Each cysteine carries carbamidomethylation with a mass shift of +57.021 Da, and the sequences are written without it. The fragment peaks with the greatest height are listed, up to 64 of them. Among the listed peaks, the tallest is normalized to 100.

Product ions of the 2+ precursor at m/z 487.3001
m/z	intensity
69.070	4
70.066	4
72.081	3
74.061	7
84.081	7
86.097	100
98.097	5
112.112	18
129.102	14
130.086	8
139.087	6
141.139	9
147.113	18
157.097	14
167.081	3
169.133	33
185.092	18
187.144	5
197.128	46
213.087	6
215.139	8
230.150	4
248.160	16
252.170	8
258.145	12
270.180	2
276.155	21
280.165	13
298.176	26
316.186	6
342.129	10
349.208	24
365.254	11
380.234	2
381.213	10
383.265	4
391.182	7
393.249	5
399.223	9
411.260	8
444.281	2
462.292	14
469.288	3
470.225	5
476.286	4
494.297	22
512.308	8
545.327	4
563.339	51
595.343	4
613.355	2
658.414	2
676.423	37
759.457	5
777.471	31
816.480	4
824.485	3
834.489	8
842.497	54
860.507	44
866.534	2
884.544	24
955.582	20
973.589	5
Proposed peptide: [+26.0157]-IGTITLTTK
Reliability: 85%
Competing matches: none found
Modifications: an acetaldehyde adduct on the N-terminus
Share of listed intensity explained: 64%
Cleavages seen: 8 of 8
Taxon: Nitrososphaera viennensis
Measured neutral mass: 972.586 Da
Peak labels:
74.061,Imm-T
84.081,Imm-K-NH3
86.097,Imm-L/I
112.112,a1
129.102,y1-H2O
130.086,y1-NH3
147.113,y1
169.133,a2
187.144,int. TI-CO
197.128,b2
215.139,int. TI
230.150,y2-H2O
248.160,y2
270.180,a3
280.165,b3-H2O
298.176,b3
316.186,int. TIT
349.208,y3
380.234,y7-H2O²⁺
383.265,a4
393.249,b4-H2O
411.260,b4
444.281,y4-H2O
462.292,y4
494.297,b5-H2O
512.308,b5
545.327,y5-H2O
563.339,y5
658.414,y6-H2O
676.423,y6
759.457,y7-H2O
777.471,y7
816.480,y8-H2O
834.489,y8
973.589,parent

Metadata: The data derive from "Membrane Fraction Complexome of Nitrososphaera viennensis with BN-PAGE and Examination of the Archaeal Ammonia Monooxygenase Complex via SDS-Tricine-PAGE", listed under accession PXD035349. Sample from Nitrososphaera viennensis EN76. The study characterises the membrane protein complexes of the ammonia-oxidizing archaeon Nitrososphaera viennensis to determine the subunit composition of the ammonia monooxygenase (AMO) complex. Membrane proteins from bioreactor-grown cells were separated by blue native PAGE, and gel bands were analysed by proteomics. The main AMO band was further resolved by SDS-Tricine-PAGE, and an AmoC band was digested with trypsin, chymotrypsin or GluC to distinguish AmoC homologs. enzyme=trypsin. Run on Q Exactive HF. The software merged each recognised isotope cluster into one peak at charge 1.